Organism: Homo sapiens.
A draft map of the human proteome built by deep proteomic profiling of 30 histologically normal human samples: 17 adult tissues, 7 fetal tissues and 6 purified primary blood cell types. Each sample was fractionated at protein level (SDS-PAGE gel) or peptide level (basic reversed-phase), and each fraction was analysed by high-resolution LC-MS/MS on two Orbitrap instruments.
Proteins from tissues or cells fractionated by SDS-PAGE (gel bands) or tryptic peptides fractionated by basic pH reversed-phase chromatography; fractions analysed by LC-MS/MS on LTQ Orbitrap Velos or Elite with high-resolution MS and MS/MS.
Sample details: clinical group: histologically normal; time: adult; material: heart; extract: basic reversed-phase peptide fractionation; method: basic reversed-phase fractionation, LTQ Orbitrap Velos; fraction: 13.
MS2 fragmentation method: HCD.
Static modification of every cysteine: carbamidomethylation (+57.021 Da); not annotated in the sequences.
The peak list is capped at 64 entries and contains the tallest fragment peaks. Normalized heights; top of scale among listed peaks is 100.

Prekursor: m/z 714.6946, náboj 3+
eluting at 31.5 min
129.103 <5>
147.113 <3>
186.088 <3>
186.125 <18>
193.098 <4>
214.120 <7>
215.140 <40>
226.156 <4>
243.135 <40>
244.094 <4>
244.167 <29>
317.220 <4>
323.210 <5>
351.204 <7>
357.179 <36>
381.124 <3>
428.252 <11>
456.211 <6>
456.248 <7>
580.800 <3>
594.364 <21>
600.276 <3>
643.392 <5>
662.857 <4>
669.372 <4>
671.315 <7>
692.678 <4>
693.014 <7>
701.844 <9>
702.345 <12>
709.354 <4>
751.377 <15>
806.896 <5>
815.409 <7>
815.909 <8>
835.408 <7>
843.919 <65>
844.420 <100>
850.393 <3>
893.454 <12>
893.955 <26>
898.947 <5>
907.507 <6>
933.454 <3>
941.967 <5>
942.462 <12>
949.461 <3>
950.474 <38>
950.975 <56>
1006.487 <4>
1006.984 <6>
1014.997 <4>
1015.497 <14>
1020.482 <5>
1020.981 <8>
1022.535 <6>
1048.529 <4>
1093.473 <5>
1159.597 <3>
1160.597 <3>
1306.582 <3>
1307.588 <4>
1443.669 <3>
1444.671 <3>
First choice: LENVGQVNEHDGGAQPGPVPK
Certainty: confident, 99%
PTMs: none; Intensity explained: 82%; Backbone bonds with an ion: 13 of 20; Taxon: Homo sapiens; Measured neutral mass: 2141.062 Da; Residues whose order the peaks leave open: N8-E9, G12-Q15, P16-V19
Interpreted peaks:
y1-H2O: 129.103
y1: 147.113
internal GQ: 186.088
internal NV-CO: 186.125
internal NV: 214.120
a2: 215.140
y2-H2O: 226.156
b2: 243.135
internal EN: 244.094
y2: 244.167
internal PGPV: 351.204
b3: 357.179
a4: 428.252
b4: 456.248
y6: 594.364
y14²⁺: 701.844
y14²⁺ isotope: 702.345
y15²⁺: 751.377
y16-NH3²⁺: 806.896
y16²⁺: 815.409
y16²⁺ isotope: 815.909
y17-NH3²⁺: 835.408
y17²⁺: 843.919
y17²⁺ isotope: 844.420
y18²⁺: 893.454
y18²⁺ isotope: 893.955
y10: 907.507
y19-NH3²⁺: 941.967
y19²⁺: 950.474
y19²⁺ isotope: 950.975
y20-NH3²⁺: 1006.487
y20-NH3²⁺ isotope: 1006.984
y20²⁺: 1014.997
y11: 1022.535
y12: 1159.597
y12 isotope: 1160.597